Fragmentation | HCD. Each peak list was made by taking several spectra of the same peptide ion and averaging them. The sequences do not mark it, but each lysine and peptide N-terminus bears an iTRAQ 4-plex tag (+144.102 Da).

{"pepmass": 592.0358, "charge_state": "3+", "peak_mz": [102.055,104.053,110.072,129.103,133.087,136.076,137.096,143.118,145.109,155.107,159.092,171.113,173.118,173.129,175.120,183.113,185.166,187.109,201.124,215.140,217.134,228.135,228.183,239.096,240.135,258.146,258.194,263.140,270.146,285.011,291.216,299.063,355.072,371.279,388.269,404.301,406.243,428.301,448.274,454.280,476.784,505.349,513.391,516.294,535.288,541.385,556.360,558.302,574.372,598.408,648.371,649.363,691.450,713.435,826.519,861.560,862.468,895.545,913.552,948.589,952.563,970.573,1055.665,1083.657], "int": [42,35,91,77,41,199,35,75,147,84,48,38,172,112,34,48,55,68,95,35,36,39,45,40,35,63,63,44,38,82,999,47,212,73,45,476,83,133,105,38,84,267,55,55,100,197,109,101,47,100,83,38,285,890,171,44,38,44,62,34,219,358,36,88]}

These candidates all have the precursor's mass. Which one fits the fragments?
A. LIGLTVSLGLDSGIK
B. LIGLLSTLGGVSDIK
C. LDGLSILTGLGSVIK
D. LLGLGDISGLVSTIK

Answer: D
b and y ions matched: 6 for A, 6 for B, 3 for C and 16 for D.

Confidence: 0.99
Ion assignments: 291.216 y1, 404.301 y2, 505.349 y3, 691.450 y5, 861.560 y7, 948.589 y8, 258.194 b1, 371.279 b2, 428.301 b3, 541.385 b4, 598.408 b5, 713.435 b6, 826.519 b7, 913.552 b8, 970.573 b9, 1083.657 b10, 574.372 y4-H2O, 895.545 b8-H2O, 952.563 b9-H2O, 513.391 a4, 1055.665 a10, 143.118 internal LG-CO, 171.113 internal LG, 173.129 internal IS-CO, 183.113 internal IS-H2O, 187.109 internal VS, 201.124 internal IS, 215.140 internal TI, 228.135 internal GLG, 240.135 internal ISG-H2O, 258.146 internal ISG, 145.109 cleaved tag